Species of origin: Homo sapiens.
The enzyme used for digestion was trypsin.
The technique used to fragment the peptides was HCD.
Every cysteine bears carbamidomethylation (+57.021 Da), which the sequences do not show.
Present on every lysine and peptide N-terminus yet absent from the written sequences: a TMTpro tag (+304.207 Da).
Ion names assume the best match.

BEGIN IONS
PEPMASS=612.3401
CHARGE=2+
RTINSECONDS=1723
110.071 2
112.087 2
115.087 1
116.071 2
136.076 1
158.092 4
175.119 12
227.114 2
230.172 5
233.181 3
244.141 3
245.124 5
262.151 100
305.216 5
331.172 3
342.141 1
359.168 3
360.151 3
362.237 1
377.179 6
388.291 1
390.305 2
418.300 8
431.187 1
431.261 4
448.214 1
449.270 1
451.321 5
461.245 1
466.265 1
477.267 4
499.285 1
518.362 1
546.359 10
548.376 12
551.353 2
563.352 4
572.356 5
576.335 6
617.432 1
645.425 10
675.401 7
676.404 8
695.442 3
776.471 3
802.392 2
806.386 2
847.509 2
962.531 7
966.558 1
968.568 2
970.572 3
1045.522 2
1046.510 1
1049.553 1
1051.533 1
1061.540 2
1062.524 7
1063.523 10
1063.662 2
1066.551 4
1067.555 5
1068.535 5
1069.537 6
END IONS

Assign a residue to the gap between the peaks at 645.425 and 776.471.
Observed difference: 131.046. Matching residue: methionine (M). Residue mass: 131.040.

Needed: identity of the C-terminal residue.
It is arginine (R).

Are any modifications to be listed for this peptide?
The answer is yes: deamidation on N6.

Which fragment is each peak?
m/z 262.151: y2
m/z 175.119: y1
m/z 645.425: b3
m/z 546.359: b2
m/z 418.300: b1
m/z 962.531: b6
m/z 377.179: y3
m/z 245.124: y2-NH3
m/z 305.216: intact tag
m/z 158.092: y1-NH3
m/z 776.471: b4
m/z 359.168: y3-H2O
m/z 360.151: y3-NH3
m/z 244.141: y2-H2O
m/z 390.305: a1
m/z 112.087: R-NH3 immonium
m/z 847.509: b5
m/z 806.386: y7
m/z 431.187: y4-NH3
m/z 617.432: a3
m/z 1049.553: b7
m/z 448.214: y4
m/z 518.362: a2

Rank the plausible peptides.
LQVMAN(+0.98)SR (confidence 99%)

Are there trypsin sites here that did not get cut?
No.

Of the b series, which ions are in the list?
b1, b2, b3, b4, b5, b6 and b7.

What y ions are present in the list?
y1, y2, y3, y4 and y7.